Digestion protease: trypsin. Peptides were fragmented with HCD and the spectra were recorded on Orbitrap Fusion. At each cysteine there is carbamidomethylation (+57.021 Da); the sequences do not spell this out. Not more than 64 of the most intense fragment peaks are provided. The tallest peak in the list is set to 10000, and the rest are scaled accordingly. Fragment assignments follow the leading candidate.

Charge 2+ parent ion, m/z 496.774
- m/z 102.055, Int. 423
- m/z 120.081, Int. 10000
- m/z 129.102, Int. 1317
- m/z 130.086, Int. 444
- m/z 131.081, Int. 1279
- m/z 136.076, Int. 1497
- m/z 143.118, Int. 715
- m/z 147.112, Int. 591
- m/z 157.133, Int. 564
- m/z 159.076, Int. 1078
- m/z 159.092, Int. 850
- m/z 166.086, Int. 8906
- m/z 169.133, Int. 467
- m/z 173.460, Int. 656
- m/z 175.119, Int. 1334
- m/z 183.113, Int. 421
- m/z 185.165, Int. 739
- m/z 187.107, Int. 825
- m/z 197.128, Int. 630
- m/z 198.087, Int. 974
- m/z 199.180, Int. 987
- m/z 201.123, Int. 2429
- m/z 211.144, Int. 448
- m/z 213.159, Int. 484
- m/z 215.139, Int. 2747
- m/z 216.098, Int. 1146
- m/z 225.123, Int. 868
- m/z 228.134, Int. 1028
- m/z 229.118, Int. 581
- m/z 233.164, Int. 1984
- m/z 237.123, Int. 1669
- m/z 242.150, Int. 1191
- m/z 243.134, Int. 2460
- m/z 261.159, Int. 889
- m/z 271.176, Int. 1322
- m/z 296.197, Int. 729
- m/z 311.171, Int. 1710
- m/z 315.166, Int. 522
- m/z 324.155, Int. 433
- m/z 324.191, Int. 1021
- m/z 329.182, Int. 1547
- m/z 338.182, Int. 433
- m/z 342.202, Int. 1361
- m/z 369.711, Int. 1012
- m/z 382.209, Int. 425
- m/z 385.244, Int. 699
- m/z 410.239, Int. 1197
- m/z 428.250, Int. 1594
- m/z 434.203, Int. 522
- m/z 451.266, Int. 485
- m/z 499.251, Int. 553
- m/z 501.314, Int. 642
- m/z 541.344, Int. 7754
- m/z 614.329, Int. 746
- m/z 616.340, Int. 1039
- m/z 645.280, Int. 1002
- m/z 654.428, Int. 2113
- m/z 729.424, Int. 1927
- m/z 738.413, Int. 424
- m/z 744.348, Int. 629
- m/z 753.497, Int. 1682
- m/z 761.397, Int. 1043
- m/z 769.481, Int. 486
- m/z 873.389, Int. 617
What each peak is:
166.086 → y(1) +F
237.123 → y(2) +A
324.155 → y(3) +S
228.134 → b(2) +IN
329.182 → b(3) +T
428.250 → b(4) +V
434.203 → y(4)-H2O
311.171 → b(3)-H2O
410.239 → b(4)-H2O
738.413 → b(7)-H2O
131.081 → int. SA-CO
159.076 → int. SA
183.113 → int. TV-H2O
185.165 → int. VL-CO
198.087 → int. NT-H2O
201.123 → int. TV
213.159 → int. VL
216.098 → int. NT
242.150 → int. LQ
315.166 → int. NTV
120.081 → immonium F
Best hit: INTVLQSAF
Conf.: 99%
PTMs: none | Chemical formula: C45H73N11O14 | Explained intensity: 45% | Bond coverage: 6 of 8 | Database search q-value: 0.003